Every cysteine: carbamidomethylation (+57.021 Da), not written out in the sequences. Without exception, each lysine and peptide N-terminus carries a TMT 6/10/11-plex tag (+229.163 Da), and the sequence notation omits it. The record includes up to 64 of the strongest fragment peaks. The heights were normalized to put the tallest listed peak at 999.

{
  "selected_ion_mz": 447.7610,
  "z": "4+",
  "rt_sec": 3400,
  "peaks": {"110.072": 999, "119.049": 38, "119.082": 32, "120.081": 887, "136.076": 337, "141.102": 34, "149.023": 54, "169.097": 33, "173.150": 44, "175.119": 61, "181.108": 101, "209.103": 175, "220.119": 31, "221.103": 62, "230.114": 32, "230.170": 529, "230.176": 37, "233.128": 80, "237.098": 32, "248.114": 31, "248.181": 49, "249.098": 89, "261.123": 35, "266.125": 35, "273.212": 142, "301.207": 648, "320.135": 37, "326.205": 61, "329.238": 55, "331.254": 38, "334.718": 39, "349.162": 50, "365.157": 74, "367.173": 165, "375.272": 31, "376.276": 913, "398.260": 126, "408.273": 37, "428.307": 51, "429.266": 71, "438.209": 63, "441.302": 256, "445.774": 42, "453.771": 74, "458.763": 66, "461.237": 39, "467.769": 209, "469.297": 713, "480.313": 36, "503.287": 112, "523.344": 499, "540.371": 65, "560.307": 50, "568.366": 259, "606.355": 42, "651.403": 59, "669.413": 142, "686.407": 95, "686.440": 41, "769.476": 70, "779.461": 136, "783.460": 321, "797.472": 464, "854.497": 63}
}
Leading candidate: APAVTQHAPYFK
Estimated probability: 99%
Calculated mass: 1787.0136 Da; Organism: Homo sapiens; Residues whose order the peaks leave open: none
Peak annotations: 110.072 Imm-H, 376.276 y1, 120.081 Imm-F, 469.297 b3, 301.207 b1, 230.170 cleaved tag, 523.344 y2, 797.472 b6, 136.076 Imm-Y, 783.460 y4, 568.366 b4, 441.302 a3, 467.769 b7(2+), 209.103 int(HA), 367.173 int(TQH), 669.413 b5, 273.212 a1, 779.461 b6-18, 398.260 b2, 503.287 b8(2+), 181.108 int(HA-28), 686.407 y3, 233.128 int(PY-28), 769.476 a6, 458.763 b7-18(2+), 540.371 a4, 438.209 int(TQHA), 854.497 y5, 651.403 b5-18, 349.162 int(TQH-18), 560.307 y7(2+), 261.123 int(PY), 266.125 int(QH), 141.102 int(PA-28), 169.097 int(PA), 230.114 int(TQ)

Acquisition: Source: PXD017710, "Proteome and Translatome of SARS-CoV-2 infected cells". Taxonomy: Homo sapiens. Sample conditions: run type: fraction series; material: cells; fraction: 6. For digestion, trypsin was used. Acquisition: HCD on Q Exactive HF.